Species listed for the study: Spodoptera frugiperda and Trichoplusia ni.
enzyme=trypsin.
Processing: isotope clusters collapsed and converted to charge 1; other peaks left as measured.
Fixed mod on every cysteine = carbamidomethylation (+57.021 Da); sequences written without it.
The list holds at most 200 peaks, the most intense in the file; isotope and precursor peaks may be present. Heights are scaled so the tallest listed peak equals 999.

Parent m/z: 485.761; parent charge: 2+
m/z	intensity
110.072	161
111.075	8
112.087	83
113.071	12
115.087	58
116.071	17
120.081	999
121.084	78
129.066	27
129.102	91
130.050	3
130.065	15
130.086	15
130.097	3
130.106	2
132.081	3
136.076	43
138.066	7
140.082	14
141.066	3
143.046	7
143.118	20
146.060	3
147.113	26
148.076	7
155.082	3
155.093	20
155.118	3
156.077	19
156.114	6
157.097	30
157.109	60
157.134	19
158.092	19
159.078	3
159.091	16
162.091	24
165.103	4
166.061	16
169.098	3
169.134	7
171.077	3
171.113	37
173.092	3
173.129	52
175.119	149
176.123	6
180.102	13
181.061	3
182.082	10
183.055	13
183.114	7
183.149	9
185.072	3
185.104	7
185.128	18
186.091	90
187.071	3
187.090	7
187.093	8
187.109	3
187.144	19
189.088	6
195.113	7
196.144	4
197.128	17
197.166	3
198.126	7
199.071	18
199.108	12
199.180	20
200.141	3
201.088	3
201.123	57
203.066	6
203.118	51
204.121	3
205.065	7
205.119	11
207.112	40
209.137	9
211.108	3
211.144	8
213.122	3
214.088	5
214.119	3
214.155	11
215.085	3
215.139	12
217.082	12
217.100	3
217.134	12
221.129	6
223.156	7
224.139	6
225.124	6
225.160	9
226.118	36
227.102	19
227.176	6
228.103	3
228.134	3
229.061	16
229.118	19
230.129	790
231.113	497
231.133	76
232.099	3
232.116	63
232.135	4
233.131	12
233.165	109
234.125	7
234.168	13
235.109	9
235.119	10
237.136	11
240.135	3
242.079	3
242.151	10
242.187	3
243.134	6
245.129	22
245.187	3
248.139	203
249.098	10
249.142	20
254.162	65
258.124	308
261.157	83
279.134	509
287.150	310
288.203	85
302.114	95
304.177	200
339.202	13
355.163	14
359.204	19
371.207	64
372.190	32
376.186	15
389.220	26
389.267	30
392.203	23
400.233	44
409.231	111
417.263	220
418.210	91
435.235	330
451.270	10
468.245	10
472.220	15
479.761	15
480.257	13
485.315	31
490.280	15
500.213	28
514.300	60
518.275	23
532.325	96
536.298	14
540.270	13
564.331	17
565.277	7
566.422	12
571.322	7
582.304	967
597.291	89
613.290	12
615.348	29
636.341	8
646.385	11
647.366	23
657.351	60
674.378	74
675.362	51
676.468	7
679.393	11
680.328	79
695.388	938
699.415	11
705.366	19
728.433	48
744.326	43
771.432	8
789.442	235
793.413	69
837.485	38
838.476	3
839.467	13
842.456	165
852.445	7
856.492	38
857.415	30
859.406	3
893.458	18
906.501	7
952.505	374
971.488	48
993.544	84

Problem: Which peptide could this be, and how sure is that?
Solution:
* QFLFRPY, probability 0.99

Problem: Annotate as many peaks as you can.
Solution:
m/z 112.09: R-NH3 immonium
m/z 120.08: F immonium
m/z 121.08: F immonium+i
m/z 136.08: Y immonium
m/z 182.08: y1
m/z 233.17: internal FL-CO
m/z 234.17: internal FL-CO+i
m/z 248.14: a2
m/z 249.14: a2+i
m/z 254.16: internal RP
m/z 258.12: b2-H2O
m/z 261.16: internal FL
m/z 279.13: y2
m/z 304.18: internal FR
m/z 371.21: b3-H2O
m/z 372.19: b3-NH3
m/z 389.22: b3
m/z 417.26: internal LFR
m/z 418.21: y3-NH3
m/z 435.24: y3
m/z 518.28: b4-H2O
m/z 564.33: internal FLFR
m/z 565.28: y4-NH3
m/z 582.30: y4
m/z 674.38: b5-H2O
m/z 675.36: b5-NH3
m/z 695.39: y5
m/z 771.43: b6-H2O
m/z 789.44: b6
m/z 842.46: y6

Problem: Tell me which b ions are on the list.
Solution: b3 and b6.

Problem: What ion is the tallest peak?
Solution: The peak at m/z 120.081 is the ion F immonium, which here means the immonium ion of phenylalanine.

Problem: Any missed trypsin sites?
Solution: No.

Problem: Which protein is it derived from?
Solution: E1 ubiquitin-activating enzyme (LOC118269427, A0A2H1X2R9, Spodoptera frugiperda), residues 505 to 511; number of other genes with the same peptide: 1.